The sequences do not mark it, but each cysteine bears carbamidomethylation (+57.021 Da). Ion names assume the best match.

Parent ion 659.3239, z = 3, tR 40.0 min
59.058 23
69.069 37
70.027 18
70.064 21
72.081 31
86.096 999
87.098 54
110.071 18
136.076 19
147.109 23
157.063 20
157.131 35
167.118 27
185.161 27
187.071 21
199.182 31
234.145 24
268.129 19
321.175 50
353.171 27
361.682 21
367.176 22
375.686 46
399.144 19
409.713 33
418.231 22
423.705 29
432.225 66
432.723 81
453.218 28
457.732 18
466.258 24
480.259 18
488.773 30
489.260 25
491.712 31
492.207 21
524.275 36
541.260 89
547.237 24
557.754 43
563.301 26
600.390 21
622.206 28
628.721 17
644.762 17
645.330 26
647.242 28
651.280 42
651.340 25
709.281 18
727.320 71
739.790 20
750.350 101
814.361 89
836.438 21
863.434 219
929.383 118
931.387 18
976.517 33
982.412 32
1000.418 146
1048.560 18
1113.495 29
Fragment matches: 234.15: y(2) +SK, 321.18: y(3) +S, 541.26: y(5) +GY, 727.32: y(7) +GE, 814.36: y(8) +S, 929.38: y(9) +D, 1000.42: y(10) +A, 1113.50: y(11) +I, 750.35: b(7), 375.69: b(7)²⁺, 863.43: b(8) +I, 432.23: b(8)²⁺, 976.52: b(9) +I, 488.77: b(9)²⁺, 524.28: b(10)²⁺ +A, 982.41: y(10)-H2O, 491.71: y(10)-H2O²⁺, 492.21: y(10)-NH3²⁺, 423.71: b(8)-NH3²⁺, 480.26: b(9)-NH3²⁺, 185.16: a(2), 187.07: int AD, 72.08: imm(V), 86.10: imm(L/I), 110.07: imm(H), 136.08: imm(Y), 87.10: imm(L/I) isotope
Peptide call: LVHDNGNIIADSGEGYSSK
Match probability: 90%
Modified residues: none
Elemental formula: C83H130N24O32
Share of listed intensity explained: 72%
Bonds covered: 9 of 18
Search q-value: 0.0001
Protein: DUF1508 domain-containing protein (HFX_2916, I3R8M6)
Taxon: Haloferax mediterranei
Order taken from the database: L1-N7, G13-E14, G15-Y16, S18-K19

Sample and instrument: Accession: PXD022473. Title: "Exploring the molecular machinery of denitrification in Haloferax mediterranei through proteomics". Biological source: Haloferax mediterranei ATCC 33500. The proteins were cleaved with trypsin. Frag. method: CID.